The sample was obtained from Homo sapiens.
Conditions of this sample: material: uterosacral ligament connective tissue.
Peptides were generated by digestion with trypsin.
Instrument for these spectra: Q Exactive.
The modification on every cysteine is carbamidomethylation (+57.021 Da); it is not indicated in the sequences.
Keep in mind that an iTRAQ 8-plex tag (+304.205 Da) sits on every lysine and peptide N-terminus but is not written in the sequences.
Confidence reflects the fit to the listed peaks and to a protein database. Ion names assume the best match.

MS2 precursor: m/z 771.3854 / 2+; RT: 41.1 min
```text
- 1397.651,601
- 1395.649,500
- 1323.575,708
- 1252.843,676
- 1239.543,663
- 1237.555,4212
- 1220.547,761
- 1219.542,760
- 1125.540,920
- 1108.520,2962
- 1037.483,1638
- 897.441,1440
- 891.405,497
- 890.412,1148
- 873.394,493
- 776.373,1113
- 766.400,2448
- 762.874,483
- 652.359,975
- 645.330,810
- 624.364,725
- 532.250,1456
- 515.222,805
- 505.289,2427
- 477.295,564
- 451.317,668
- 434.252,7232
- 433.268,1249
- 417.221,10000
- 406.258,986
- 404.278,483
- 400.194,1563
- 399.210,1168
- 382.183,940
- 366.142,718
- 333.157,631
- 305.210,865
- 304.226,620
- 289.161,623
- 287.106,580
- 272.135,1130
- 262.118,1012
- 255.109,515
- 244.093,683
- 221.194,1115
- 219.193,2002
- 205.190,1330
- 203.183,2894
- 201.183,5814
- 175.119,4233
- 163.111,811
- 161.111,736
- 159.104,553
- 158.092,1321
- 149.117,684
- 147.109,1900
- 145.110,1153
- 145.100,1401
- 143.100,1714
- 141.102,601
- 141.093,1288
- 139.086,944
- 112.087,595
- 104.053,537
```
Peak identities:
m/z 417.221: y(3)
m/z 434.252: b(1)
m/z 175.119: y(1)
m/z 1108.520: y(9)
m/z 766.400: b(4)
m/z 505.289: b(2)
m/z 1037.483: y(8)
m/z 400.194: y(3)-NH3
m/z 532.250: y(4)
m/z 897.441: b(5)
m/z 158.092: y(1)-NH3
m/z 399.210: y(3)-H2O
m/z 890.412: y(7)
m/z 272.135: y(2)-NH3
m/z 776.373: y(6)
m/z 262.118: internal FN
m/z 406.258: a(1)
m/z 652.359: b(3)
m/z 1125.540: b(7)
m/z 305.210: intact tag
m/z 645.330: y(5)
m/z 515.222: y(4)-NH3
m/z 624.364: a(3)
m/z 244.093: internal DQ
m/z 333.157: internal AFN
m/z 289.161: y(2)
m/z 112.087: imm. R-NH3
m/z 477.295: a(2)
m/z 104.053: imm. M
m/z 873.394: y(7)-NH3
m/z 762.874: prec-NH3++
Putative IDs:
1) EAFNMIDQNR | 0.99
Chemical formula: C58[13C]7H104N19[15N]O21S | Calculated mass: 1540.7611 Da | Intensity explained: 57% | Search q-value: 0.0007 | Observed mass: 1540.756 Da | Stretches of unproven order: none